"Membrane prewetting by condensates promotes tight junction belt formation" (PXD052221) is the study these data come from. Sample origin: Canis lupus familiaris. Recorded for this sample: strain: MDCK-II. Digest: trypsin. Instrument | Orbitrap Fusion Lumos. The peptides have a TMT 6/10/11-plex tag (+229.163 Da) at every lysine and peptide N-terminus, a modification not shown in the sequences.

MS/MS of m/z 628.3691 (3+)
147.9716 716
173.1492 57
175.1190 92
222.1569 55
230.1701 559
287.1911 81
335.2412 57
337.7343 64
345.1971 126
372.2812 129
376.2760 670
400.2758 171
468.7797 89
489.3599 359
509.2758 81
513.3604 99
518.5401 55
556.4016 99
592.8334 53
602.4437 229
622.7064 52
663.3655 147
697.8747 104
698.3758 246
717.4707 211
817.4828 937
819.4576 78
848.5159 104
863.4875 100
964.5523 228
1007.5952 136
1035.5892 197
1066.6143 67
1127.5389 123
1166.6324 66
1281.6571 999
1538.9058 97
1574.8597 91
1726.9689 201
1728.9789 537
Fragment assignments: cleaved tag at 230.1701; b1 at 345.1971; y1 at 376.2760; y2 at 489.3599; y3 at 602.4437; b8^2 at 697.8747; y4 at 717.4707; b3 at 817.4828; y5 at 848.5159; b4 at 964.5523; a5 at 1007.5952; b5 at 1035.5892; y7 at 1066.6143; b6 at 1166.6324; b7 at 1281.6571; y9 at 1538.9058
Sequence: DKDFAMDIIK
Estimated probability: 0.99
PTMs: only the fixed ones; Mass error: +0.6 ppm; Intensity explained: 59%; Backbone bonds with an ion: 8 of 9; Observed mass: 1882.085 Da